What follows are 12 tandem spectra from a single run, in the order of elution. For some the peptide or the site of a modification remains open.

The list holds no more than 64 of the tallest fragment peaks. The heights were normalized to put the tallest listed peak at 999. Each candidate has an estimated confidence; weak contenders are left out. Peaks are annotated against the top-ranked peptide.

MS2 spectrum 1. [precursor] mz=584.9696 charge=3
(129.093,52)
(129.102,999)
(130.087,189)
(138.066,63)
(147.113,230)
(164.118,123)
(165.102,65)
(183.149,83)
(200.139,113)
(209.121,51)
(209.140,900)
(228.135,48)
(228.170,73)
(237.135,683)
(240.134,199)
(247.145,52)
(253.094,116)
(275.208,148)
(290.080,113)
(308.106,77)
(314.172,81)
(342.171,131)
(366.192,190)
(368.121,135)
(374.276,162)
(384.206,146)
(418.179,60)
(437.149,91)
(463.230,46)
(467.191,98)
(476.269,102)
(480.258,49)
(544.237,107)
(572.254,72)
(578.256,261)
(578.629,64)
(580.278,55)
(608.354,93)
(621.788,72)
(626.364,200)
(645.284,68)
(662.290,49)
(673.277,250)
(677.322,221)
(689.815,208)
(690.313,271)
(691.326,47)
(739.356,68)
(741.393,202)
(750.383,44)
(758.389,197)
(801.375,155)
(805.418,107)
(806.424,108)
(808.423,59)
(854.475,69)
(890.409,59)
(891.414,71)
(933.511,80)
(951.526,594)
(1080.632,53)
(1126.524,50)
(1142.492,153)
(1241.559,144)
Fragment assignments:
147.113  y1+
275.208  y2+
374.276  y3+
626.364  y5+
741.393  y6+
854.475  y7+
951.526  y8+
476.269  y8++
758.389  y12++
237.135  b2+
384.206  b3+
544.237  b4+
673.277  b5+
801.375  b6+
689.815  b11++
739.356  b12++
129.102  y1-H2O+
130.087  y1-NH3+
608.354  y5-H2O+
933.511  y8-H2O+
366.192  b3-H2O+
209.140  a2+
645.284  a5+
578.629  precursor-H2O+++
228.170  int. VK
247.145  int. VF
253.094  int. DH
290.080  int. C[+57.0215]E
308.106  int. FC[+57.0215]
368.121  int. DHD
418.179  int. C[+57.0215]EK
437.149  int. FC[+57.0215]E
463.230  int. PIDH
467.191  int. DHDV
480.258  int. HDVK
578.256  int. PIDHD
677.322  int. PIDHDV
690.313  b11++ isotope
Match: HVFC[+57.0215]EKPIDHDVKK picked at isotope +1
Conf.: 99%
Alternative assignments: -

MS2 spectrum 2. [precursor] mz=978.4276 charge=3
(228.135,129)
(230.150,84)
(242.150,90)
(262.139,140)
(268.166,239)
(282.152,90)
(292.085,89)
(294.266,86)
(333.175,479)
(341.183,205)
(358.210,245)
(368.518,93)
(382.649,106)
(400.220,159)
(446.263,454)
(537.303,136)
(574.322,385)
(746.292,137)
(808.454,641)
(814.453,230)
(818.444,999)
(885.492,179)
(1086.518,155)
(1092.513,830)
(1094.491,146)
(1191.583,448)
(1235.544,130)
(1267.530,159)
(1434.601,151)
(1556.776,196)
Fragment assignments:
262.139  y2+
333.175  y3+
446.263  y4+
574.322  y6+
818.444  y8+
1092.513  y10+
1191.583  y11+
400.220  b4+
1086.518  b10+
1434.601  b13+
268.166  b3-H2O+
228.135  int. IN
242.150  int. GAI
341.183  int. PDK
Match: ATINPDKC[+57.0215]VSC[+57.0215]GMC[+57.0215]M[+15.9949]VNC[+57.0215]PFGAIADK picked at isotope +1
Conf.: 50%
Alternative assignments: ATINPDKC[+57.0215]VSC[+57.0215]GM[+15.9949]C[+57.0215]MVNC[+57.0215]PFGAIADK picked at isotope +1 40%

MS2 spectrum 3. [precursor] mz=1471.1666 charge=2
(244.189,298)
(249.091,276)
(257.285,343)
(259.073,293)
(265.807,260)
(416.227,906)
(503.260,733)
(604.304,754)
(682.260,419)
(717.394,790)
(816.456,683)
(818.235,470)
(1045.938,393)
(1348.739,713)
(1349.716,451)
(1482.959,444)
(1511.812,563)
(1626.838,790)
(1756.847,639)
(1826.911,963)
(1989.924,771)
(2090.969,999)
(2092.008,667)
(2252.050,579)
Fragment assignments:
416.227  y4+
503.260  y5+
604.304  y6+
717.394  y7+
816.456  y8+
1348.739  y13+
1511.812  y14+
1626.838  y15+
1826.911  y17+
1989.924  y18+
2090.969  y19+
Match: GEM[+15.9949]ENLC[+57.0215]TYAEN[+0.9840]YGTNLFVLTSPSGR picked at isotope +1
Conf.: 75%
Alternative assignments: GEM[+15.9949]ENLC[+57.0215]TYAENYGTN[+0.9840]LFVLTSPSGR picked at isotope +1 10%

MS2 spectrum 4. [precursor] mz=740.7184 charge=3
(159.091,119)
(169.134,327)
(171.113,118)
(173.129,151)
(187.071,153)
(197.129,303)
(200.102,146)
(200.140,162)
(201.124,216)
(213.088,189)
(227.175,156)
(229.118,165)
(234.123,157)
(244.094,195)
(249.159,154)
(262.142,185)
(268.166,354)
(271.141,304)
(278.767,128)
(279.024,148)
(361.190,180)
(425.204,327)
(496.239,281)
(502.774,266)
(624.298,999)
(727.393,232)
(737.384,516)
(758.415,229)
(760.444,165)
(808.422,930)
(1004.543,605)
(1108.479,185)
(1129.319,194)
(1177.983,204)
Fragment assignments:
262.142  y2+
425.204  y3+
496.239  y4+
624.298  y6+
737.384  y7+
808.422  y8+
1004.543  y10+
502.774  y10++
271.141  b3+
169.134  int. PV-CO
171.113  int. VA
187.071  int. DA
197.129  int. PV
200.102  int. GAA
201.124  int. ID-CO
213.088  int. DP
227.175  int. LI
229.118  int. ID
244.094  int. DAG
268.166  int. PVA
361.190  int. VNF
Match: GVNFVNLIDAGDPVAIGAAYDK picked at isotope +1
Conf.: 85%
Alternative assignments: -

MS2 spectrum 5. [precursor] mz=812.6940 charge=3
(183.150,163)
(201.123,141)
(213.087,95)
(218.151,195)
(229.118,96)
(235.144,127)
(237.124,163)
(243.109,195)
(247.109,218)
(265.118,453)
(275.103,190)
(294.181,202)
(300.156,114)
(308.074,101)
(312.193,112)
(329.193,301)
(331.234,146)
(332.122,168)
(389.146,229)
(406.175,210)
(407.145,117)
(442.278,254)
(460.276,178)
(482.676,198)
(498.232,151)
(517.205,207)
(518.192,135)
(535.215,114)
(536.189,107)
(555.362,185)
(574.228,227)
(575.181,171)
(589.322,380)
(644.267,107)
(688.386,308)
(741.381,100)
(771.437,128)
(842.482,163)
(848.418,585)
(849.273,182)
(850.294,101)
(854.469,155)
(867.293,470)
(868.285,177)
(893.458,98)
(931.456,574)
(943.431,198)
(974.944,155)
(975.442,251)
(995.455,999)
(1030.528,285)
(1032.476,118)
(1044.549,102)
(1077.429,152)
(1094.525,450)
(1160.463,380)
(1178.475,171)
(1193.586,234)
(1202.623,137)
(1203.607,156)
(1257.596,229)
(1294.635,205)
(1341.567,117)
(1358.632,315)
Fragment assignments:
218.151  y2+
331.234  y3+
460.276  y4+
589.322  y5+
688.386  y6+
848.418  y7+
995.455  y8+
498.232  y8++
1094.525  y9+
1257.596  y10+
1358.632  y11+
535.215  b5+
867.293  b8+
1077.429  b10+
1178.475  b11+
201.123  y2-NH3+
931.456  y8-CH4SO+
1030.528  y9-CH4SO+
1193.586  y10-CH4SO+
1294.635  y11-CH4SO+
275.103  b2-H2O+
332.122  b3-H2O+
389.146  b4-H2O+
517.205  b5-H2O+
518.192  b5-NH3+
574.228  b6-H2O+
849.273  b8-H2O+
1160.463  b11-H2O+
265.118  a2+
213.087  int. DP
229.118  int. VE
243.109  int. GGQ
247.109  int. VM[+15.9949]
294.181  int. PLT-H2O
308.074  int. M[+15.9949]C[+57.0215]
312.193  int. PLT
406.175  int. YGGQ
407.145  int. VM[+15.9949]C[+57.0215]
Match: EYGGQGC[+57.0215]DPLTYVM[+15.9949]C[+57.0215]VEELAK picked at isotope +1
Conf.: 99%
Alternative assignments: -

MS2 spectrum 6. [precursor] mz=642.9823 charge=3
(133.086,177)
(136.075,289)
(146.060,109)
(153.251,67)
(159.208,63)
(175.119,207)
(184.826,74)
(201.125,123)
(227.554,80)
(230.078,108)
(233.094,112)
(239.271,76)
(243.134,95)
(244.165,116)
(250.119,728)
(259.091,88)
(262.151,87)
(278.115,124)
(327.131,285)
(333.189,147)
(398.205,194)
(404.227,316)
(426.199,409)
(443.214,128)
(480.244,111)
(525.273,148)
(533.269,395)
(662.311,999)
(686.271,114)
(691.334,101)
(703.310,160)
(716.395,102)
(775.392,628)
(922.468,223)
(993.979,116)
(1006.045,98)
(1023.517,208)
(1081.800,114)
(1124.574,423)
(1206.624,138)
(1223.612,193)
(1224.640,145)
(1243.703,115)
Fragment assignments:
175.119  y1+
262.151  y2+
333.189  y3+
404.227  y4+
533.269  y5+
662.311  y6+
775.392  y7+
922.468  y8+
1023.517  y9+
1124.574  y10+
1223.612  y11+
278.115  b2+
703.310  b6+
1206.624  y11-NH3+
686.271  b6-NH3+
250.119  a2+
201.125  int. VT
230.078  int. DN
243.134  int. IE
259.091  int. EE
327.131  int. PDN
426.199  int. PDNV
443.214  int. IEEA
136.075  Imm-Y
Match: NYPDNVVTTFIEEAASR picked at isotope +1
Conf.: 99%
Alternative assignments: -

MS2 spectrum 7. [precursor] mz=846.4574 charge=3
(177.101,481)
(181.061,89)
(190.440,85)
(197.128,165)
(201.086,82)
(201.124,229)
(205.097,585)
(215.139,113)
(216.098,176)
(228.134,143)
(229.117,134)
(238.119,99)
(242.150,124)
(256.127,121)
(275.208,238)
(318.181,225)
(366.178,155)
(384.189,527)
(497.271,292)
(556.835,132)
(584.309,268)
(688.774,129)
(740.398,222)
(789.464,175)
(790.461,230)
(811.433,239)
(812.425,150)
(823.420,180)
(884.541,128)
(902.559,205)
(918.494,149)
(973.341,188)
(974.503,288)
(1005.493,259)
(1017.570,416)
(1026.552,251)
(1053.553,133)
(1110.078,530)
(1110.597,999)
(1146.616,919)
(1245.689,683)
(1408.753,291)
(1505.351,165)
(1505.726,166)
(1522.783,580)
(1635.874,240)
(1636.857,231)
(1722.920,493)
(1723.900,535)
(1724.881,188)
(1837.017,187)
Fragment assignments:
275.208  y2+
789.464  y6+
902.559  y7+
1017.570  y8+
1146.616  y9+
1245.689  y10+
1408.753  y11+
1522.783  y12+
1635.874  y13+
1722.920  y14+
918.494  y15++
1110.078  y19++
740.398  y19+++
205.097  b2+
318.181  b3+
884.541  y7-H2O+
1110.597  b11-H2O+
177.101  a2+
201.124  int. LS
216.098  int. SQ
228.134  int. LN
229.117  int. VE
238.119  int. PAS-H2O
242.150  int. QL
256.127  int. PAS
384.189  int. PASQ
497.271  int. PASQL
790.461  y6+ isotope
Match: GFIPASQLSLNYVEDLNTWLKK picked at isotope +1
Conf.: 98%
Alternative assignments: -

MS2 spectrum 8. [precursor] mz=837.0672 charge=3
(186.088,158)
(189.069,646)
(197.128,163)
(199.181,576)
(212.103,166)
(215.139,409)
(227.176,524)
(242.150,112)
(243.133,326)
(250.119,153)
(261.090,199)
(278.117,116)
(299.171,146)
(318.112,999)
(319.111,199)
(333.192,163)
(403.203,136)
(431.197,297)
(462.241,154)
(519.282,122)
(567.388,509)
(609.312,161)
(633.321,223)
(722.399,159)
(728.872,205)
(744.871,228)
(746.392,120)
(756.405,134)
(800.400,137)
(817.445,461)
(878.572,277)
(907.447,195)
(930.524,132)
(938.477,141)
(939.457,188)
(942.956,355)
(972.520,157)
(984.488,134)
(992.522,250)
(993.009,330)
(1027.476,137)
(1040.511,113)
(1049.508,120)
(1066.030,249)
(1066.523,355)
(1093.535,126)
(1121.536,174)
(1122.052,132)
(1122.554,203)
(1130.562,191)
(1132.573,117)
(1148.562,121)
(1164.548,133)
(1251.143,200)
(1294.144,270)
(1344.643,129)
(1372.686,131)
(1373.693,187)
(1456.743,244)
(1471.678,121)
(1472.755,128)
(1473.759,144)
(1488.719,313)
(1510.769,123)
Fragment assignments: no ion series assigned
Match: unassigned

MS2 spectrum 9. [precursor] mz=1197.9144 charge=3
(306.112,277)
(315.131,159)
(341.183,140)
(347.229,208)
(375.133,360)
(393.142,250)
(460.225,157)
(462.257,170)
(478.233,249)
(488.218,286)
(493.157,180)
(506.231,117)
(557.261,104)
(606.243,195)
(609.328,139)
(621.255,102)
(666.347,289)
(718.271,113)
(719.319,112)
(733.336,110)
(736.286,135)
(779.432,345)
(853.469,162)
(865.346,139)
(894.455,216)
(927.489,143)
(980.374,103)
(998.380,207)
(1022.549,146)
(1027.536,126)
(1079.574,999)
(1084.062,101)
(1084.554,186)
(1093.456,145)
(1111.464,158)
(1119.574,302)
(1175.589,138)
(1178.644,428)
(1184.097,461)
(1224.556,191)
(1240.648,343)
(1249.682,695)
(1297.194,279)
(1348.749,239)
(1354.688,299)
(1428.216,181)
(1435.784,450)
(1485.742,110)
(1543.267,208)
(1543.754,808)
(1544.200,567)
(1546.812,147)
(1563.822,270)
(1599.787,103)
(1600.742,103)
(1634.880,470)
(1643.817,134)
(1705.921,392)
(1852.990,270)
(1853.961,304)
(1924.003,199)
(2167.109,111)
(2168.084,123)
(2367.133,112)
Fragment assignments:
347.229  y3+
462.257  y4+
609.328  y5+
666.347  y6+
779.432  y7+
894.455  y8+
1022.549  y9+
1079.574  y10+
1178.644  y11+
1249.682  y12+
1348.749  y13+
1435.784  y14+
1563.822  y15+
1634.880  y16+
1705.921  y17+
853.469  y17++
1852.990  y18+
1924.003  y19+
2167.109  y21+
1084.062  y21++
1119.574  y22++
1184.097  y23++
1240.648  y24++
1297.194  y25++
1354.688  y26++
1428.216  y27++
1485.742  y28++
1543.267  y29++
1599.787  y30++
306.112  b3+
393.142  b4+
506.231  b5+
621.255  b6+
736.286  b7+
998.380  b9+
1111.464  b10+
1224.556  b11+
1546.812  y15-NH3+
1175.589  y23-NH3++
375.133  b4-H2O+
488.218  b5-H2O+
557.261  b6-CH4SO+
718.271  b7-H2O+
865.346  b8-H2O+
980.374  b9-H2O+
1093.456  b10-H2O+
478.233  a5+
315.131  int. EAN
493.157  int. DDFD
1084.554  y21++ isotope
Match: TGM[+15.9949]SIDDFDLIEANEAFAAQSVAVGKDLGFDLSK picked at isotope +1
Conf.: 99%
Alternative assignments: -

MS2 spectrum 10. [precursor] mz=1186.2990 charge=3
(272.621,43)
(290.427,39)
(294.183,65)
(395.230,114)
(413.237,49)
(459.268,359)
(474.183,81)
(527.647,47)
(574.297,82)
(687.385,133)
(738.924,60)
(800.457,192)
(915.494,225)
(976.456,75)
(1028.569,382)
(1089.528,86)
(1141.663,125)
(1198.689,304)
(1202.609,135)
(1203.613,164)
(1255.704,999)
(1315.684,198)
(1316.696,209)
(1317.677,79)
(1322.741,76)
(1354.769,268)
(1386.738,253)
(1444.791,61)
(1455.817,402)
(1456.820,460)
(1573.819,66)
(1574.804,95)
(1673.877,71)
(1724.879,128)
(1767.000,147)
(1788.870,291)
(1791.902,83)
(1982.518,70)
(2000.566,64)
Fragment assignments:
459.268  y4+
574.297  y5+
687.385  y6+
800.457  y7+
915.494  y8+
1028.569  y9+
1141.663  y10+
1198.689  y11+
1255.704  y12+
1354.769  y13+
1455.817  y14+
1767.000  y17+
976.456  b9+
1089.528  b10+
1202.609  b11+
1315.684  b12+
1386.738  b13+
1788.870  b17+
1322.741  b13-CH4SO+
1724.879  b17-CH4SO+
413.237  int. PTIT
1203.613  b11+ isotope
1316.696  b12+ isotope
1456.820  y14+ isotope
Match: TTTTSM[+15.9949]LSHILLAGETDPTITVGGILDIIDGNIR picked at isotope +2
Conf.: 85%
Alternative assignments: TTTTSMLSH[+15.9949]ILLAGETDPTITVGGILDIIDGNIR picked at isotope +2 10%

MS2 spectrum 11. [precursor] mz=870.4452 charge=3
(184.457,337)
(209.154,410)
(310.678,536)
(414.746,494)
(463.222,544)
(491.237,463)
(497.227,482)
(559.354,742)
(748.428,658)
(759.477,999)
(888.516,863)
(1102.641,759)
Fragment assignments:
559.354  y5+
759.477  y7+
888.516  y8+
1102.641  y10+
463.222  int. LSFD
Match: GLSFDEAMEELQGVTLESIVIATR picked at isotope +1
Conf.: 60%
Alternative assignments: -

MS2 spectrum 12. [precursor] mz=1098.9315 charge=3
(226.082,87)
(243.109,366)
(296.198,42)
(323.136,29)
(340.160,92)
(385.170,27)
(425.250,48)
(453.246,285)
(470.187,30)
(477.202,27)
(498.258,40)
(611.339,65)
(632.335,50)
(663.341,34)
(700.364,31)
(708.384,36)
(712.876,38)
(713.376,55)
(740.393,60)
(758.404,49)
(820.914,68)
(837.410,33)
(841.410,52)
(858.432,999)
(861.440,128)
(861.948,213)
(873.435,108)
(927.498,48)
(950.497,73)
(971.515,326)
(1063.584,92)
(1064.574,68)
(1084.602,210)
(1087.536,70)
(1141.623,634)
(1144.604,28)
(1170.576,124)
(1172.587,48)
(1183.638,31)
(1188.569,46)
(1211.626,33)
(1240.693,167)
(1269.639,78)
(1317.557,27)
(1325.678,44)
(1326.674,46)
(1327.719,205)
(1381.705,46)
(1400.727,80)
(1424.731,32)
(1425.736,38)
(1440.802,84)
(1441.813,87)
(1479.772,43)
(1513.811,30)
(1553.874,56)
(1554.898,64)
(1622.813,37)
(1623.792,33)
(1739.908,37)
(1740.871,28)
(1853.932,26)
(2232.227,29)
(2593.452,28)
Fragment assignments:
632.335  y5+
858.432  y7+
971.515  y8+
1084.602  y9+
1141.623  y10+
1240.693  y11+
1327.719  y12+
1440.802  y13+
1553.874  y14+
243.109  b2+
340.160  b3+
453.246  b4+
837.410  b8+
950.497  b9+
1063.584  b10+
1325.678  b12+
1424.731  b13+
1739.908  b16+
841.410  y7-NH3+
226.082  b2-NH3+
323.136  b3-NH3+
1622.813  b15-H2O+
1623.792  b15-NH3+
425.250  a4+
385.170  int. PGTE
470.187  int. PENE
498.258  int. PGTEI
611.339  int. PGTEII
1326.674  b12+ isotope
1425.736  b13+ isotope
1441.813  y13+ isotope
Match: NQPIPGTEIIFDVDTVLLSVGLIPENELTR picked at isotope +2
Conf.: 99%
Alternative assignments: -

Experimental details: Species in the dataset: Anaerostipes caccae and Pseudoramibacter alactolyticus. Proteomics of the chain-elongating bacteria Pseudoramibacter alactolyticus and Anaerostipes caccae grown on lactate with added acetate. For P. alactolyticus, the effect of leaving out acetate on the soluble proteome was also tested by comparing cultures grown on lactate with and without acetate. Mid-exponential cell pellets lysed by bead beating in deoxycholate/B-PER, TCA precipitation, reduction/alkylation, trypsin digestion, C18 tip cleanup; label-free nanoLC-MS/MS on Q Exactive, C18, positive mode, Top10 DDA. Sample details: material: cells; time: mid-exponential phase. Protease: trypsin. The fragmentation method was HCD, and the measurements were made on Q Exactive.